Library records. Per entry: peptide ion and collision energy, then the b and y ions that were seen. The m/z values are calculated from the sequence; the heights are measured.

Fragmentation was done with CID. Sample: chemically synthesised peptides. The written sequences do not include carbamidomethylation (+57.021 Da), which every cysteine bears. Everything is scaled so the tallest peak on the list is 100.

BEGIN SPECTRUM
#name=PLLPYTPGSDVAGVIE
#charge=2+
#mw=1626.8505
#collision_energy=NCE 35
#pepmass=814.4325
     mass      Int. Annotation
=============================
  261.145      19.1        y2
  324.228      19.1        b3
  360.213       2.4        y3
  417.234       9.5        y4
  488.271      28.6        y5
  584.344      35.7        b5
  587.340      11.9        y6
  685.392     100.0        b6
  702.367      14.3        y7
  782.445      42.9        b7
  789.399       9.5        y8
  839.466       9.5        b8
  846.420       7.1        y9
  926.498      11.9        b9
  943.473      85.8       y10
 1041.525       7.1       b10
 1044.521      42.9       y11
 1140.594      33.3       b11
 1211.631       9.5       b12
 1268.652       9.5       b13
 1304.637      35.7       y13
 1367.721      73.8       b14
END SPECTRUM

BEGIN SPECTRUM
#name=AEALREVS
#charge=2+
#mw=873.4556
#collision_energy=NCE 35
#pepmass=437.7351
     mass      Int. Annotation
=============================
  201.087      26.0        b2
  205.118       1.0        y2
  272.124       8.0        b3
  334.161       2.0        y3
  335.680       2.0     b6 2+
  337.695       3.0     y6 2+
  385.208     100.0        b4
  402.217       5.0     y7 2+
  490.262      10.0        y4
  541.309       5.0        b5
  603.346      13.0        y5
  670.352       6.0        b6
  674.383      55.0        y6
  769.420      37.0        b7
END SPECTRUM

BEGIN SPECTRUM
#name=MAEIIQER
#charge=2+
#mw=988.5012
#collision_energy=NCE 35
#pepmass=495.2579
     mass      Int. Annotation
=============================
  175.119      17.0        y1
  203.085      23.0        b2
  273.156       3.0     y4 2+
  304.162      20.0        y2
  329.698       9.0     y5 2+
  332.127      43.0        b3
  394.219      12.0     y6 2+
  429.738      12.0     y7 2+
  432.220      50.0        y3
  445.212      52.0        b4
  545.304     100.0        y4
  558.296      24.0        b5
  658.388      56.0        y5
  686.354      13.0        b6
  787.431      67.0        y6
  815.397       4.0        b7
  858.468      24.0        y7
END SPECTRUM

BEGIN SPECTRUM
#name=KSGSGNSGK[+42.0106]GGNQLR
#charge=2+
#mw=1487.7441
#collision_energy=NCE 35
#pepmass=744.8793
     mass      Int. Annotation
=============================
  216.134       2.0        b2
  273.156       2.0        b3
  288.203      11.0        y2
  338.156       2.0     b8 2+
  360.188       1.0        b4
  416.262      14.0        y3
  417.209       3.0        b5
  451.720       3.0    b10 2+
  479.757       4.0     y9 2+
  530.305      10.0        y4
  531.252      10.0        b6
  536.778       3.0    y10 2+
  537.252       1.0    b12 2+
  565.289       4.0    y11 2+
  587.326      21.0        y5
  601.281      12.0    b13 2+
  608.805       7.0    y12 2+
  618.284       6.0        b7
  644.347     100.0        y6
  675.306       7.0        b8
  680.832      39.0    y14 2+
  814.453      22.0        y7
  845.411      20.0        b9
  871.474      54.0        y8
  902.433       4.0       b10
  958.506      50.0        y9
  959.454      23.0       b11
 1072.549      20.0       y10
 1073.497      17.0       b12
 1129.571      27.0       y11
 1201.556       8.0       b13
 1216.603      12.0       y12
 1273.624      39.0       y13
 1314.640      16.0       b14
 1360.656      49.0       y14
END SPECTRUM

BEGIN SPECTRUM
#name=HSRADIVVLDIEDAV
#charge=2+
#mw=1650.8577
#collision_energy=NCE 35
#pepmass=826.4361
     mass      Int. Annotation
=============================
  381.199       3.9        b3
  390.212       2.6     b7 2+
  433.193       3.9        y4
  439.746       7.9     b8 2+
  452.236       2.6        b4
  496.288       3.9     b9 2+
  546.277       6.6        y5
  553.801      48.7    b10 2+
  567.263      10.5        b5
  610.343      29.0    b11 2+
  661.304       6.6        y6
  674.865      29.0    b12 2+
  680.347      14.5        b6
  714.391       2.6    y13 2+
  732.378     100.0    b13 2+
  757.907       3.9    y14 2+
  767.897      98.7    b14 2+
  774.388      11.8        y7
  779.416      27.6        b7
  873.456       7.9        y8
  878.484      36.8        b8
  972.525       3.9        y9
  991.568      39.5        b9
 1106.595      39.5       b10
 1219.679      13.2       b11
 1427.774       1.3       y13
 1514.806       1.3       y14
END SPECTRUM

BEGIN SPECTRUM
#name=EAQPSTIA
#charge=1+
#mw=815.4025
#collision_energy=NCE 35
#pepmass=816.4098
     mass      Int. Annotation
=============================
  488.271      61.0        y5
  513.230       2.0        b5
  614.278      15.0        b6
  616.330      11.0        y6
  687.367       1.0        y7
  727.362     100.0        b7
END SPECTRUM

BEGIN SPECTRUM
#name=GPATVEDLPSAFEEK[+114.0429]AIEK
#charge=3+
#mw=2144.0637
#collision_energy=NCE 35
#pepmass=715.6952
     mass      Int. Annotation
=============================
  226.119       4.0        b3
  276.155       5.0        y2
  327.166       6.0        b4
  351.711       2.0     y5 2+
  389.239       7.0        y3
  426.235      10.0        b5
  460.277       9.0        y4
  480.753       3.0     y7 2+
  554.288      10.0     y8 2+
  555.277       5.0        b6
  589.806       2.0     y9 2+
  633.322       2.0    y10 2+
  670.304       4.0        b7
  681.849      65.0    y11 2+
  702.414       9.0        y5
  738.391      28.0    y12 2+
  783.388      11.0        b8
  795.904      31.0    y13 2+
  831.457      14.0        y6
  843.404       4.0    b15 2+
  860.425     100.0    y14 2+
  878.923       2.0    b16 2+
  880.441       1.0        b9
  909.960      95.0    y15 2+
  935.465       3.0    b17 2+
  960.500      44.0        y7
  967.473       4.0       b10
  996.002      41.0    y17 2+
  999.986       4.0    b18 2+
 1038.510       7.0       b11
 1107.568      11.0        y8
 1178.605       2.0        y9
 1185.579       4.0       b12
 1265.637       2.0       y10
 1314.621       2.0       b13
 1362.690      10.0       y11
END SPECTRUM

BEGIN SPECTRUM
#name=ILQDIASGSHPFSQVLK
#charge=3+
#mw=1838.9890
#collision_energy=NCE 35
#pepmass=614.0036
     mass      Int. Annotation
=============================
  227.175       6.0        b2
  355.234       4.0        b3
  470.261       3.0        b4
  478.272       1.0     y8 2+
  550.298       8.0    y10 2+
  583.345       5.0        b5
  593.814      14.0    y11 2+
  629.333      17.0    y12 2+
  654.382       2.0        b6
  685.875       9.0    y13 2+
  741.414       1.0        b7
  743.388      37.0    y14 2+
  798.436      14.0        b8
  807.418     100.0    y15 2+
  818.477       3.0        y7
  863.960      13.0    y16 2+
END SPECTRUM

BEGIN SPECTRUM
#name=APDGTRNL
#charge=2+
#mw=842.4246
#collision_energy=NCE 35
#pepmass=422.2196
     mass      Int. Annotation
=============================
  169.097       9.0        b2
  284.124       7.0        b3
  338.175       3.0     y6 2+
  341.146       3.0        b4
  356.672       5.0     b7 2+
  386.701     100.0     y7 2+
  402.246       4.0        y3
  442.193       2.0        b5
  503.294       4.0        y4
  560.315      15.0        y5
  598.294       4.0        b6
  675.342      36.0        y6
  712.337       2.0        b7
END SPECTRUM